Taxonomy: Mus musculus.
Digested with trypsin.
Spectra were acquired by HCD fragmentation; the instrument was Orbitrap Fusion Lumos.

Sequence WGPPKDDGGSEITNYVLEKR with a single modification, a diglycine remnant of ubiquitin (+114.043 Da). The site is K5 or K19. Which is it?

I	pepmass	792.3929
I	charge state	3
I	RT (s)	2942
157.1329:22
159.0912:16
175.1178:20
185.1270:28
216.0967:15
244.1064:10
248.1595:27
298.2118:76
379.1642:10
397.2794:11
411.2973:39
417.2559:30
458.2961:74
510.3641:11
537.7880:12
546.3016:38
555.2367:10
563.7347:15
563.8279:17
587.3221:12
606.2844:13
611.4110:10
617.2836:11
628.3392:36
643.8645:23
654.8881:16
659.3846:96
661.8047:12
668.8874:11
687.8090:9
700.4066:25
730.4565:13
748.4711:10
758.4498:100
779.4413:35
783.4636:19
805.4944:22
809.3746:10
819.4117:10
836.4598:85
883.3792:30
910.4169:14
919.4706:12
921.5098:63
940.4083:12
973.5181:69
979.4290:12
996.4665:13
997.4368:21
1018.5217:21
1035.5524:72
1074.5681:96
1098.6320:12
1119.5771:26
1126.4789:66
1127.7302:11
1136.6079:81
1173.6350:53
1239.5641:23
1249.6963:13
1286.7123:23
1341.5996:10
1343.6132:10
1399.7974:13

y(4) at 659.3846, y(5) at 758.4498 and y(8) at 1136.6079: consistent with K19, not with K5. K19 carries the modification: WGPPKDDGGSEITNYVLEK[GG]R.

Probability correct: 0.99
Identified fragments: 159.09 (imm. W) | 175.12 (y(1)) | 216.10 (TN internal) | 244.11 (b(2)) | 417.26 (y(2)) | 546.30 (y(3)) | 555.24 (b(11)-NH3++) | 563.73 (b(11)++) | 659.38 (y(4)) | 661.80 (b(13)-H2O++) | 758.45 (y(5)) | 809.37 (b(15)++) | 910.42 (b(9)) | 921.51 (y(6)) | 979.43 (b(10)-H2O) | 997.44 (b(10)) | 1018.52 (y(7)-NH3) | 1035.55 (y(7)) | 1119.58 (y(8)-NH3) | 1126.48 (b(11)) | 1136.61 (y(8)) | 1239.56 (b(12)) | 1249.70 (y(9))